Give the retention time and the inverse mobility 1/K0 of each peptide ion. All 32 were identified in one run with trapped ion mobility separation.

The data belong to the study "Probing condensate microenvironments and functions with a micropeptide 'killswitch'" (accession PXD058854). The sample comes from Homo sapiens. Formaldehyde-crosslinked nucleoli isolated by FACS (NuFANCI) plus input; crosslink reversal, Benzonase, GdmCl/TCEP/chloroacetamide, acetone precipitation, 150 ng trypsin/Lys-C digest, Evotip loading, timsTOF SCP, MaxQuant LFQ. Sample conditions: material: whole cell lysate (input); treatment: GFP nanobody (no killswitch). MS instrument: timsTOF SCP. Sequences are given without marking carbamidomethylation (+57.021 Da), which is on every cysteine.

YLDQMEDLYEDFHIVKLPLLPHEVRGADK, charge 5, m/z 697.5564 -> 1/K0 0.957, RT 55.0 min
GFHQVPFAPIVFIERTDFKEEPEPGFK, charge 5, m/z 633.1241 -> 1/K0 0.923, RT 51.8 min
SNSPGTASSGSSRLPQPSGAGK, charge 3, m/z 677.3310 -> 1/K0 0.867, RT 15.5 min
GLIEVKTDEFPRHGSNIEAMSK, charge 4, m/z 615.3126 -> 1/K0 0.923, RT 31.5 min
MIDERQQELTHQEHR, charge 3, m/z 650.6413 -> 1/K0 0.905, RT 13.5 min
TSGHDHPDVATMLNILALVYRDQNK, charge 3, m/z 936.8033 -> 1/K0 1.114, RT 57.1 min
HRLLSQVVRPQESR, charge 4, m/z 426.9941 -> 1/K0 0.801, RT 17.0 min
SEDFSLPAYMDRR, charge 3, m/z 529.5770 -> 1/K0 0.838, RT 35.8 min
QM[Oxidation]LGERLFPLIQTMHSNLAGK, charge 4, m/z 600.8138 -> 1/K0 0.907, RT 46.8 min
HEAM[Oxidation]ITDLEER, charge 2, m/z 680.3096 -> 1/K0 0.988, RT 20.2 min
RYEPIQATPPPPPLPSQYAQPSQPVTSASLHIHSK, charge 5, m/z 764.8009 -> 1/K0 1.000, RT 37.4 min
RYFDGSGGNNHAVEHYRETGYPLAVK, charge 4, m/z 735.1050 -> 1/K0 0.982, RT 26.1 min
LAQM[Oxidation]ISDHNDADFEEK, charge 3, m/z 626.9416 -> 1/K0 0.884, RT 26.3 min
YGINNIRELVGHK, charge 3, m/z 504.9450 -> 1/K0 0.772, RT 33.4 min
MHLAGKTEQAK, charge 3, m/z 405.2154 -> 1/K0 0.773, RT 11.1 min
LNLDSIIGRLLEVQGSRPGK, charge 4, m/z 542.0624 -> 1/K0 0.801, RT 57.7 min
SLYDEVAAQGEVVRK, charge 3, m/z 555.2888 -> 1/K0 0.856, RT 32.0 min
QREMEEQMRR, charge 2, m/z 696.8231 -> 1/K0 0.962, RT 11.3 min
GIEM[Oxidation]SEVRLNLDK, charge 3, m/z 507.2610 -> 1/K0 0.798, RT 35.9 min
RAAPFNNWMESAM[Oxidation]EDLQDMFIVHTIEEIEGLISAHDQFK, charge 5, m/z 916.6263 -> 1/K0 1.074, RT 64.2 min
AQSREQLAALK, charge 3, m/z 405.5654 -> 1/K0 0.748, RT 16.7 min
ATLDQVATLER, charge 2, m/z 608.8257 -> 1/K0 0.908, RT 30.5 min
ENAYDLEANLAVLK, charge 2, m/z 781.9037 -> 1/K0 1.042, RT 45.1 min
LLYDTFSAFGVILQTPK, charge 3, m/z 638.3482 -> 1/K0 0.949, RT 61.7 min
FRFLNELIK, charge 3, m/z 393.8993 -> 1/K0 0.713, RT 42.4 min
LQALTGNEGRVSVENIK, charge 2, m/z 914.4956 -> 1/K0 1.204, RT 29.1 min
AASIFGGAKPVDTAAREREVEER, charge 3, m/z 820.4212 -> 1/K0 1.051, RT 25.6 min
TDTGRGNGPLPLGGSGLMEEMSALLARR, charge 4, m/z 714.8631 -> 1/K0 0.915, RT 58.9 min
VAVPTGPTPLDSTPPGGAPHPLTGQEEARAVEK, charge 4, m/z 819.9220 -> 1/K0 1.048, RT 34.5 min
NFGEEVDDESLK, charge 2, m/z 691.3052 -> 1/K0 0.960, RT 26.5 min
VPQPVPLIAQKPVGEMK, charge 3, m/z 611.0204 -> 1/K0 0.942, RT 35.9 min
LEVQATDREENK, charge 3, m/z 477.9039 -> 1/K0 0.759, RT 13.3 min